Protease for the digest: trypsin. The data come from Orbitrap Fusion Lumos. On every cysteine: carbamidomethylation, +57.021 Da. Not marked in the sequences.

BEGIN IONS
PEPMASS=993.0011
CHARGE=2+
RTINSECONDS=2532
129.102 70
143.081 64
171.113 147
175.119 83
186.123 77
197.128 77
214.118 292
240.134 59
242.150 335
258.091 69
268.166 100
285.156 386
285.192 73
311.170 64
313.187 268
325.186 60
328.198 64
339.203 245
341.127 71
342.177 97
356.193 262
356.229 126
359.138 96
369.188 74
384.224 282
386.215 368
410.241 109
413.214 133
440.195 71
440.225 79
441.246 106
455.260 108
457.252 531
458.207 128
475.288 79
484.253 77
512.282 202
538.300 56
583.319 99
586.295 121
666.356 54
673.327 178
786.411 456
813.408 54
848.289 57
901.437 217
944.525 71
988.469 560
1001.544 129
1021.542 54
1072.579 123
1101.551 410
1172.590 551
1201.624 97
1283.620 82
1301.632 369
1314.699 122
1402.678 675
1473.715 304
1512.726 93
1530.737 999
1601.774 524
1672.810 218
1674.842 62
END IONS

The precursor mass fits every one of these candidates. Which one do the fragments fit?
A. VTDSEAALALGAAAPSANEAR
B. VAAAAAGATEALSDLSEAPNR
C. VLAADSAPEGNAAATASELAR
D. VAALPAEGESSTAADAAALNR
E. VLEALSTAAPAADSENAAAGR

Pick B, VAAAAAGATEALSDLSEAPNR.

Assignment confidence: firm
Annotation: {"175.119": "y1", "386.215": "y3", "457.252": "y4", "586.295": "y5", "673.327": "y6", "786.411": "y7", "901.437": "y8", "988.469": "y9", "1101.551": "y10", "1172.590": "y11", "1301.632": "y12", "1402.678": "y13", "1473.715": "y14", "1530.737": "y15", "1601.774": "y16", "1672.810": "y17", "171.113": "b2", "242.150": "b3", "313.187": "b4", "384.224": "b5", "455.260": "b6", "512.282": "b7", "583.319": "b8", "813.408": "b10", "369.188": "y3-NH3", "440.225": "y4-NH3", "1283.620": "y12-H2O", "1512.726": "y15-H2O", "666.356": "b9-H2O", "285.192": "a4", "356.229": "a5", "143.081": "int(AA)", "214.118": "int(AAA)", "285.156": "int(AAAA)"}